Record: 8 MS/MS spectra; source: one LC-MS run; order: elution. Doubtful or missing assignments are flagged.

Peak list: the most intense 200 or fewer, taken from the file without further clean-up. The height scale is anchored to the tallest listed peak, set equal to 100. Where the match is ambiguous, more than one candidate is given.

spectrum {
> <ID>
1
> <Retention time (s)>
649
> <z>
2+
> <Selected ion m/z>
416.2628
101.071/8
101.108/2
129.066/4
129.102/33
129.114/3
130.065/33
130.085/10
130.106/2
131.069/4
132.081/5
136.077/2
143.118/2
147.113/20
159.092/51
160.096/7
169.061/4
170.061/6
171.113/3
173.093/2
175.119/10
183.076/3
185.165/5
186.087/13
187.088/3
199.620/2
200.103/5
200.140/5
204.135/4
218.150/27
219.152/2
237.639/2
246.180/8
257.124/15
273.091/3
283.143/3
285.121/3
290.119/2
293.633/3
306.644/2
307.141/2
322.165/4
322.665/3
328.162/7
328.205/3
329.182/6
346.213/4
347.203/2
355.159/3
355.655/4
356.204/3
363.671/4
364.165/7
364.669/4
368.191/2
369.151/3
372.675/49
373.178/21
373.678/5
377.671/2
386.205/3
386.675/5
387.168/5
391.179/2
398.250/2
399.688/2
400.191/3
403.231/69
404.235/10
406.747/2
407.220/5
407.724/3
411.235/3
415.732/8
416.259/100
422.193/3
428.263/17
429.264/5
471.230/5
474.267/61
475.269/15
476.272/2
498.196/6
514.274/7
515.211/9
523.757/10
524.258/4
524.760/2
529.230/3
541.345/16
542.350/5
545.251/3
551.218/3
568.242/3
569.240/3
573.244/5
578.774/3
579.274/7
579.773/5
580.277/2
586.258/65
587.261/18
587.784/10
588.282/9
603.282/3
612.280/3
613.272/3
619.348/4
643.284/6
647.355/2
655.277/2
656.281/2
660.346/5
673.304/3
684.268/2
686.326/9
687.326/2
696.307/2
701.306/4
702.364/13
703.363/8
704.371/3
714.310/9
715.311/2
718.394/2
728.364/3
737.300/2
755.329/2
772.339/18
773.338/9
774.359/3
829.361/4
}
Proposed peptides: no confident match
Observed mass: 830.511 Da
Seems to contain ions of: AQRDDWAGQAK, charge 3, m/z 415.87; its peaks: 147.11 y(1)+, 200.10 b(2)+, 218.15 y(2)+, 356.20 b(3)+, 403.23 y(4)+, 471.23 b(4)+, 474.27 y(5)+, 586.26 b(5)+, 660.35 y(6)+, 772.34 b(6)+

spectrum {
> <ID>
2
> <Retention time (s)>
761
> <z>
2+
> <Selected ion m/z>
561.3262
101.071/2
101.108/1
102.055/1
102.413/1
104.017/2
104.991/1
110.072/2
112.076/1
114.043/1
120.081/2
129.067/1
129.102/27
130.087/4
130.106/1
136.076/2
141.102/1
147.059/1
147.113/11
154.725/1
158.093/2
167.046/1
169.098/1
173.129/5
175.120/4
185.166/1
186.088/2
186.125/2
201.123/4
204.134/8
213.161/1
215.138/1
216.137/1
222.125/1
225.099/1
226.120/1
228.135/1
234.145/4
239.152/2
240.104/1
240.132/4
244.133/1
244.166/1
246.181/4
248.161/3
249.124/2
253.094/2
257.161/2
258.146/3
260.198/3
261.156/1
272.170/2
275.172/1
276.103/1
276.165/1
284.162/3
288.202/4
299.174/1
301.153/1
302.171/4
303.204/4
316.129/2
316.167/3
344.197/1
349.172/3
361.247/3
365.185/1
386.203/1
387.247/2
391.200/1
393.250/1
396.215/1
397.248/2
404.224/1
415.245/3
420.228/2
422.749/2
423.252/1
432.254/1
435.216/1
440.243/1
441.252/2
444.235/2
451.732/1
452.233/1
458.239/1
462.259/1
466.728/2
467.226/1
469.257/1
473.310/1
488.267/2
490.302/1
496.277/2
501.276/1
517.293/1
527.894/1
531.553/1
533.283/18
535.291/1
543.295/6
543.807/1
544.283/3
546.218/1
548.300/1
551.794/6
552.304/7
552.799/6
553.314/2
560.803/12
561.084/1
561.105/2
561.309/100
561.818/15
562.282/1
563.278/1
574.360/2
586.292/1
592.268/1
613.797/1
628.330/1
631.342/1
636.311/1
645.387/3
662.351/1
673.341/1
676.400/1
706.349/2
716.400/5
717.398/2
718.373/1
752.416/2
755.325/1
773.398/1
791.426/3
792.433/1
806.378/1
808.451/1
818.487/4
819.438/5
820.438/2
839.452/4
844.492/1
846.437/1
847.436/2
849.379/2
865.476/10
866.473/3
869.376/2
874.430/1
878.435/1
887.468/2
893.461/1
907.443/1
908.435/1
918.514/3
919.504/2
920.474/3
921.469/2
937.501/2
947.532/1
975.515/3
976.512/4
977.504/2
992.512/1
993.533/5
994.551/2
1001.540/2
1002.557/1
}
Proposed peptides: no confident match
Observed mass: 1120.638 Da
Seems to contain ions of: KQGYATGIVGK, charge 2, m/z 561.33; its peaks: 147.11 y(1)+, 204.13 y(2)+, 257.16 b(2)+, 303.20 y(3)+, 473.31 y(5)+, 574.36 y(6)+, 706.35 b(7)+, 808.45 y(8)+, 819.44 b(8)+, 865.48 y(9)+, 993.53 y(10)+

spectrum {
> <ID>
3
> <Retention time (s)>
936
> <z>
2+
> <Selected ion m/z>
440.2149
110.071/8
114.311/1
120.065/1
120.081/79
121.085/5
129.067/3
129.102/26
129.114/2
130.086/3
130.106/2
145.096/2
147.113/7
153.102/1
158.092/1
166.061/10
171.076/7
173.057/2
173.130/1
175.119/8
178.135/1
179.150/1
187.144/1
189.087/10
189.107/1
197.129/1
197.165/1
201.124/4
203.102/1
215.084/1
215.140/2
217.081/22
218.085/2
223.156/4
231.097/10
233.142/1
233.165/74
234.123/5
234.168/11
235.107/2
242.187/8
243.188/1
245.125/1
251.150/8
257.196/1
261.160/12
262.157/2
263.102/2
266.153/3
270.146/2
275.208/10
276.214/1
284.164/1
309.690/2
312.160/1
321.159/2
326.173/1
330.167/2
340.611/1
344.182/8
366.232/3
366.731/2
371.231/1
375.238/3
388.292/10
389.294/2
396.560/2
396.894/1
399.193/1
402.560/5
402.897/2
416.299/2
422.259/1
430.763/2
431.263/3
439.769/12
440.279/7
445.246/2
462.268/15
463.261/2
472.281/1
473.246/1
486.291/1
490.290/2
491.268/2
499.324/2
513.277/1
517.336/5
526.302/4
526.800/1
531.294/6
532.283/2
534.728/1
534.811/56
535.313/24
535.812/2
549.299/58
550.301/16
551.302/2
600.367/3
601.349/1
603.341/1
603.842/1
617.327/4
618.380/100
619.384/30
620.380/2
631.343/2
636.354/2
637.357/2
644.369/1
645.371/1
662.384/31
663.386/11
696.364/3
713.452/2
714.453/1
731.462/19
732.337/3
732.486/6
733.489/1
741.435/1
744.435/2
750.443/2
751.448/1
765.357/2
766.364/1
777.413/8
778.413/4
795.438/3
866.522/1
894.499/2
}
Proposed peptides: none found
Observed mass: 878.415 Da
Seems to contain ions of: TDISSLSR, charge 2, m/z 439.73; its peaks: 175.12 y(1)+, 217.08 b(2)+, 330.17 b(3)+, 375.24 y(3)+, 462.27 y(4)+, 549.30 y(5)+, 662.38 y(6)+, 777.41 y(7)+

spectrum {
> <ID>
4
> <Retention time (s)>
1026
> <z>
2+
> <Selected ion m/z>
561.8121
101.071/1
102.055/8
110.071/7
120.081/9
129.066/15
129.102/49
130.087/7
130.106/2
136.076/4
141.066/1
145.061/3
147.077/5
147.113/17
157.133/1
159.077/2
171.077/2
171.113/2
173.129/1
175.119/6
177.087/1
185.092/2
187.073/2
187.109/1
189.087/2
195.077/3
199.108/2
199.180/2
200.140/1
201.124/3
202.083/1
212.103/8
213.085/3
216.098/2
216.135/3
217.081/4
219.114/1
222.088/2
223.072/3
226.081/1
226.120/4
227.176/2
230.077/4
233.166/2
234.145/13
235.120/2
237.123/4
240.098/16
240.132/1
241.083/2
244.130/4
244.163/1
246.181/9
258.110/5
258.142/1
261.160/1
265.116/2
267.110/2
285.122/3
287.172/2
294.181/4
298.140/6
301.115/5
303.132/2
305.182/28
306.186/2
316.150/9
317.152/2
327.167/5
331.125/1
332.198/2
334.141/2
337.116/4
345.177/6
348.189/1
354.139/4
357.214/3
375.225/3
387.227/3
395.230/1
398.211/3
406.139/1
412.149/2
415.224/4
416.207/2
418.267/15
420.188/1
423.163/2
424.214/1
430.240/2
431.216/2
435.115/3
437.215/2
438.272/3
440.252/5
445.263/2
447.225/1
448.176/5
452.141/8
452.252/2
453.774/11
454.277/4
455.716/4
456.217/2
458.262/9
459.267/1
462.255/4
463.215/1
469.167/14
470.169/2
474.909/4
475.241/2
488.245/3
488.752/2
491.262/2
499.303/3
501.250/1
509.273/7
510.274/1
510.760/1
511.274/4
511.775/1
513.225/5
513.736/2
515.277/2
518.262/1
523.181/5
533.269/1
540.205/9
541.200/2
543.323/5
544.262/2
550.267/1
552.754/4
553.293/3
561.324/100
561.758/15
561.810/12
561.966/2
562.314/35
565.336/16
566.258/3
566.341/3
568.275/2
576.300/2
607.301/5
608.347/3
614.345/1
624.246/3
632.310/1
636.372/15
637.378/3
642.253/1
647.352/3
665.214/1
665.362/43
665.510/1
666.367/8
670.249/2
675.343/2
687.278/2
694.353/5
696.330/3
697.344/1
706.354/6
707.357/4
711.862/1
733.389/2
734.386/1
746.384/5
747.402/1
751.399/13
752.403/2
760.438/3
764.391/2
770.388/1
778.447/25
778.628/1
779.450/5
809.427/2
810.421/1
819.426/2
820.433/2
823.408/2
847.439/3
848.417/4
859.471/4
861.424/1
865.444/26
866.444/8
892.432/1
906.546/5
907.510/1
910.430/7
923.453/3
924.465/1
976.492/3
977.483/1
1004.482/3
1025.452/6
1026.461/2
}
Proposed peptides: unknown
Observed mass: 1121.610 Da

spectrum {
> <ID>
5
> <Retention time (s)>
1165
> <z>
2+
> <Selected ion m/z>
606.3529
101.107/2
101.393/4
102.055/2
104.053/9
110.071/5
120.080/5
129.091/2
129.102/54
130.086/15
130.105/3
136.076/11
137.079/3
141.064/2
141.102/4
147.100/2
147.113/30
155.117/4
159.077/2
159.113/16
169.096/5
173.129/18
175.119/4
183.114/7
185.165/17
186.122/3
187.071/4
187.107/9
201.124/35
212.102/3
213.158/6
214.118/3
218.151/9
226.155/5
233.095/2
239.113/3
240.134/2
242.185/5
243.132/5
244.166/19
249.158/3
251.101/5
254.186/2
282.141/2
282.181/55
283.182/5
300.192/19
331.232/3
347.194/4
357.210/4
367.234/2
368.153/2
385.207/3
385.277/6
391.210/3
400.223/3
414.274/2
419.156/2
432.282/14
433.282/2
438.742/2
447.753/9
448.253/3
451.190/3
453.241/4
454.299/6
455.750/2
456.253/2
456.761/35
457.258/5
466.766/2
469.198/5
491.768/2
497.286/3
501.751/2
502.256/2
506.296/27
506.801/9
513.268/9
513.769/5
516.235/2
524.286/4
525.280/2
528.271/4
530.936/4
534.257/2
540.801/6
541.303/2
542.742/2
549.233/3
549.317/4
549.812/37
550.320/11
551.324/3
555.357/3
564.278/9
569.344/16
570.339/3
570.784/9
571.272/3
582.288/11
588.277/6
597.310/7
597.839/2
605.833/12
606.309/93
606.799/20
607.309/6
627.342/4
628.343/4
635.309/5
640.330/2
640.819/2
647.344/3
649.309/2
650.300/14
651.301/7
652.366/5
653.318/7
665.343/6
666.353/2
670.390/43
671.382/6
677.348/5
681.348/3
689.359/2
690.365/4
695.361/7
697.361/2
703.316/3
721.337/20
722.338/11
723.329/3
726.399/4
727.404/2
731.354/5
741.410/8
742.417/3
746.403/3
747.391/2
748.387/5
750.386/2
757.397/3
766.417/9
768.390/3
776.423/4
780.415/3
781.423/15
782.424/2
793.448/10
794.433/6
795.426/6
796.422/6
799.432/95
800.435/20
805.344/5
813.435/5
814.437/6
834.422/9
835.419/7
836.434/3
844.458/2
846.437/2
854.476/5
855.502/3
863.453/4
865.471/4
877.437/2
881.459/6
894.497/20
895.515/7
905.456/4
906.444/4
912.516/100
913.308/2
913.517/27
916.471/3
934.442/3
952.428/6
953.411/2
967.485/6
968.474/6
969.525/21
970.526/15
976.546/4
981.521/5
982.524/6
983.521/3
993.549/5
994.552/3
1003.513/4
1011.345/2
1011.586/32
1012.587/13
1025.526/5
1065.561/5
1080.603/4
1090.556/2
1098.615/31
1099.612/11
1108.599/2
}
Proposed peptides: no reliable match
Observed mass: 1210.691 Da
Seems to contain ions of: NGEKVVVSPAIATSDAEK, charge 3, m/z 605.66; its peaks: 147.11 y(1)+, 347.19 y(3)+, 627.34 b(6)+, 650.30 y(6)+, 721.34 y(7)+, 834.42 y(8)+, 905.46 y(9)+

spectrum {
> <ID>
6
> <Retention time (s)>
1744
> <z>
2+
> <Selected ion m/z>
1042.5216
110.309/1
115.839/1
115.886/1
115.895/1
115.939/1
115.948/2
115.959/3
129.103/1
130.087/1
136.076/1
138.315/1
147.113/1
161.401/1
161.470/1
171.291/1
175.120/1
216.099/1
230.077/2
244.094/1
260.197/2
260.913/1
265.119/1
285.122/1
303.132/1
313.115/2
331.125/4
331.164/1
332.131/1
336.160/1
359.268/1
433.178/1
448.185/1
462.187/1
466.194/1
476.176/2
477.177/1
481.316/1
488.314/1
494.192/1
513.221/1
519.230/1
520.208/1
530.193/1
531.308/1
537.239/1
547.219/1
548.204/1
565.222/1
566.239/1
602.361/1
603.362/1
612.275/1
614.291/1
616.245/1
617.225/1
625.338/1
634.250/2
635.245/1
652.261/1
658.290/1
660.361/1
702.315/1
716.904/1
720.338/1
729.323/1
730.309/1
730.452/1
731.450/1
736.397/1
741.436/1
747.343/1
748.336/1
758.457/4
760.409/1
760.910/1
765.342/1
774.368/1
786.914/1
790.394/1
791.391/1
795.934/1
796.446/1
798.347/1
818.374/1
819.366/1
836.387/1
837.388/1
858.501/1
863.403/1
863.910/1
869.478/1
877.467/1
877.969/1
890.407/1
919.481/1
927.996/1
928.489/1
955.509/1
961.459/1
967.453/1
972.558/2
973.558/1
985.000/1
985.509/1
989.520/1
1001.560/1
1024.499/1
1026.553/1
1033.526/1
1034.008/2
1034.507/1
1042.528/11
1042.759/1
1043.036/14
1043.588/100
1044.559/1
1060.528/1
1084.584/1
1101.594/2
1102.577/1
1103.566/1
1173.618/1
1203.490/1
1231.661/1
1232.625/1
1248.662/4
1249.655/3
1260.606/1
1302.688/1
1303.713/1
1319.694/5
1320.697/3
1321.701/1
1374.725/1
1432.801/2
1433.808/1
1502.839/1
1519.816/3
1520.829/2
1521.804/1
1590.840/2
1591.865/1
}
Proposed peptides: no reliable match
Observed mass: 2083.029 Da

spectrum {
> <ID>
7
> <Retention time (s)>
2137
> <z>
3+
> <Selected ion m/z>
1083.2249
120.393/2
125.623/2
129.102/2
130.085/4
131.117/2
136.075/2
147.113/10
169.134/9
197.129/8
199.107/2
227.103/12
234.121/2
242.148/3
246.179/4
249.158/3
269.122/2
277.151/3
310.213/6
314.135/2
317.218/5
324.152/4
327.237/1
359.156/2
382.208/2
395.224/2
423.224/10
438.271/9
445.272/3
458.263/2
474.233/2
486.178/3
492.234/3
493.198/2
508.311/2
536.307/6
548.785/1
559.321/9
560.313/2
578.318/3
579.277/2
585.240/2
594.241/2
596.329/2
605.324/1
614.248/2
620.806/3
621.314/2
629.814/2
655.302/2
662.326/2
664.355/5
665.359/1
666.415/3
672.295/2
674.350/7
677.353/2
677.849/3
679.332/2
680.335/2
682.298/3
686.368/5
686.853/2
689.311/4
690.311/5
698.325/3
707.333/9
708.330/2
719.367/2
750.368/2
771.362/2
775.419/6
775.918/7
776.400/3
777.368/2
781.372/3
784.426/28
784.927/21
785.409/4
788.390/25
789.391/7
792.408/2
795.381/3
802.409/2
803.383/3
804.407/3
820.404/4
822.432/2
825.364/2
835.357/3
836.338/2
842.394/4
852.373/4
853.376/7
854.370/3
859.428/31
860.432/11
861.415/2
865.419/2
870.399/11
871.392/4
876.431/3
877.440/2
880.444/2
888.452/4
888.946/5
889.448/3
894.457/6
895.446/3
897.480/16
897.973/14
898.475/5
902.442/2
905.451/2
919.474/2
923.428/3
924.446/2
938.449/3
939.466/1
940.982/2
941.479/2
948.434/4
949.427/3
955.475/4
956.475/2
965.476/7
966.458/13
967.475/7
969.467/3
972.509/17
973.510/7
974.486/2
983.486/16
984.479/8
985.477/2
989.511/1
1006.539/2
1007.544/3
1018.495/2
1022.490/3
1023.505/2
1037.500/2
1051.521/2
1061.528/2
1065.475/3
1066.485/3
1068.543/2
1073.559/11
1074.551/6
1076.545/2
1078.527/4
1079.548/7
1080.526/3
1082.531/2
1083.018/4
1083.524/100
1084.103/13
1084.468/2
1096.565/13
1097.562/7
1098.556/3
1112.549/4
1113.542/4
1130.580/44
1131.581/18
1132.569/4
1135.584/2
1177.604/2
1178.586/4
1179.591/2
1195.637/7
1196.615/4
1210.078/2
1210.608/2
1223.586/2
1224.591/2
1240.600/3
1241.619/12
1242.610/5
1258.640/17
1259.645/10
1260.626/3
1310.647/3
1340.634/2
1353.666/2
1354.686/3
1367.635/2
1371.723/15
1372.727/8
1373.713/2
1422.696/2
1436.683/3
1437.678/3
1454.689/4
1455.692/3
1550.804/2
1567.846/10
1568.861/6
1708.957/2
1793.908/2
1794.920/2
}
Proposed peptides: no reliable match
Observed mass: 3246.653 Da

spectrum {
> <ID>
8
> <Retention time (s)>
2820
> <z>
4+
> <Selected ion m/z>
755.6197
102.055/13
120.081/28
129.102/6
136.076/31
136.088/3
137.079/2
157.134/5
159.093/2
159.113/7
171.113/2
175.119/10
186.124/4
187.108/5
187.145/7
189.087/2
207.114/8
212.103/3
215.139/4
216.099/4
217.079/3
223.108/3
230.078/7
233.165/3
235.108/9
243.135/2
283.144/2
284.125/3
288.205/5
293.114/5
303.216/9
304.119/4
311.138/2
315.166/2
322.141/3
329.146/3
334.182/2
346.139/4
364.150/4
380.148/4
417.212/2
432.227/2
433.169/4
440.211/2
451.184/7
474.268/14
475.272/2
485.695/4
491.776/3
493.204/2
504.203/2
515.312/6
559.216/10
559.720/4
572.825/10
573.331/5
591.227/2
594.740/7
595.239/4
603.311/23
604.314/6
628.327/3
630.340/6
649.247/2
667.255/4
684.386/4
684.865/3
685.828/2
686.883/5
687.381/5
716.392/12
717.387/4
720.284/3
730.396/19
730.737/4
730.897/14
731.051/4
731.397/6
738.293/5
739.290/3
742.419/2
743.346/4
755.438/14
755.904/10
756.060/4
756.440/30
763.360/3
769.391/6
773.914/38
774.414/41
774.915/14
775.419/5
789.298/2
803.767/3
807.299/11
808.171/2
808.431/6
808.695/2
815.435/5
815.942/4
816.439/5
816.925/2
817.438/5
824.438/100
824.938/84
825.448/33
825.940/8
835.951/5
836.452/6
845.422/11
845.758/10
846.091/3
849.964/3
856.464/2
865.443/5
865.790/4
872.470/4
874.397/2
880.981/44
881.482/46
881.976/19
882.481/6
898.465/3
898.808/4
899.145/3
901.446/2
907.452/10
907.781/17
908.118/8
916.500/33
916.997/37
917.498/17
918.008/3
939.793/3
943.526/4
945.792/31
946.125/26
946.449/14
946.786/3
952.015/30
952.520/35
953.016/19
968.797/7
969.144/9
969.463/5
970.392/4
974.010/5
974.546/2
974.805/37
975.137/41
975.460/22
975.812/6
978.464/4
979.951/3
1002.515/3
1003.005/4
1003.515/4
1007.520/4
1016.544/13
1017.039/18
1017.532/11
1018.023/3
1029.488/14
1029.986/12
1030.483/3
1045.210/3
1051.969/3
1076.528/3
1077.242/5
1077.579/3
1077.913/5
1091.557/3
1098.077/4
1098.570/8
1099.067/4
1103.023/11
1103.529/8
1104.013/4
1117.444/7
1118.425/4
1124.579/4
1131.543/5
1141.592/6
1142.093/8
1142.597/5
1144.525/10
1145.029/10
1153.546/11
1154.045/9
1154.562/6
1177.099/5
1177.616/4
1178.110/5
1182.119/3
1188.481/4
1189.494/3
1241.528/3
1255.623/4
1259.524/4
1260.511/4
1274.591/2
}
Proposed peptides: no confident match
Observed mass: 3018.450 Da

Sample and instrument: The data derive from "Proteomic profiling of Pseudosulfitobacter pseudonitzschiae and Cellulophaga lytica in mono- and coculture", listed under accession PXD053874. Organisms in this study: Cellulophaga lytica and Pseudosulfitobacter pseudonitzschiae. Conditions of this sample: material: cells from agar colonies; medium: RMAR agar (1.2% agar). For digestion, trypsin was used. Recorded with HCD fragmentation (instrument: Orbitrap Exploris 480).